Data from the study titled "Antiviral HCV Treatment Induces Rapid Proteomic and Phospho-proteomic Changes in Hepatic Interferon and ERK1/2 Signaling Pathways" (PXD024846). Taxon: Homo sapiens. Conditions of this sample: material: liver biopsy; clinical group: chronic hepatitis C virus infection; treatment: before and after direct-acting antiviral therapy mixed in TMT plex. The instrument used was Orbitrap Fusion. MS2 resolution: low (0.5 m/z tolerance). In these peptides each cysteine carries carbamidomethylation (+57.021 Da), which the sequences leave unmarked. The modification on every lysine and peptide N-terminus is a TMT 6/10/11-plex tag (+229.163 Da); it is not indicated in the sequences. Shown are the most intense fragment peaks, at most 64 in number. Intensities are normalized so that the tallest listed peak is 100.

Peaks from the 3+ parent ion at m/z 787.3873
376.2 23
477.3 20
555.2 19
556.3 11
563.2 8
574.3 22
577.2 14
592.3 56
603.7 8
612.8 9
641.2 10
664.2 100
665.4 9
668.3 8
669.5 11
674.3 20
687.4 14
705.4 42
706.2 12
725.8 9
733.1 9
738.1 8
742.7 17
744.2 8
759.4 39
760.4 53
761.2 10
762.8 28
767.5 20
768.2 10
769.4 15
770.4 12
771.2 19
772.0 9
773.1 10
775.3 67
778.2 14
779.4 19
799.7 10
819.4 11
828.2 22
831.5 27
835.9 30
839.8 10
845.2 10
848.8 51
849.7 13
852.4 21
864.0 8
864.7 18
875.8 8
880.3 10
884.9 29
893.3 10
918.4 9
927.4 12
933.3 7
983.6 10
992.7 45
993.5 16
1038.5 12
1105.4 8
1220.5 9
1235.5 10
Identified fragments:
- y(1)+, 376.2
- y(2)+, 477.3
- y(8)++, 563.2
- y(3)-H2O+, 574.3
- b(3)+, 577.2
- y(3)+, 592.3
- b(10)-H3PO4++, 612.8
- b(11)-H3PO4++, 641.2
- b(4)+, 664.2
- b(4)+ iso1, 665.4
- y(10)++, 668.3
- y(4)+, 705.4
- b(5)-NH3+, 744.2
- b(13)-H3PO4++, 779.4
- b(13)-H2O++, 819.4
- b(14)-H3PO4++, 835.9
- y(13)++, 848.8
- y(5)+, 852.4
- b(14)-H2O++, 875.8
- b(14)++, 884.9
- b(15)-H3PO4++, 893.3
- b(7)-H3PO4+, 927.4
- b(15)-H2O++, 933.3
- b(16)++ or y(16)-H2O++, 992.7
- y(7)+, 1038.5
- b(9)+, 1235.5
Putative IDs:
1. EM[Oxidation]ASPPS[Phospho]PLSGEFLDTK - 90%
2. EM[Oxidation]AS[Phospho]PPSPLSGEFLDTK - 5%
Localization is not certain.
Chemical formula: C95[13C]8H165N20[15N]2O36PS | Monoisotopic mass: 2359.1424 Da | Precursor mass error: -1.0 ppm | Explained intensity: 49% | Precursor neutral mass: 2359.140 Da | Order not shown by the fragments: E1-A3, P5-S7, P8-L9, G11-E12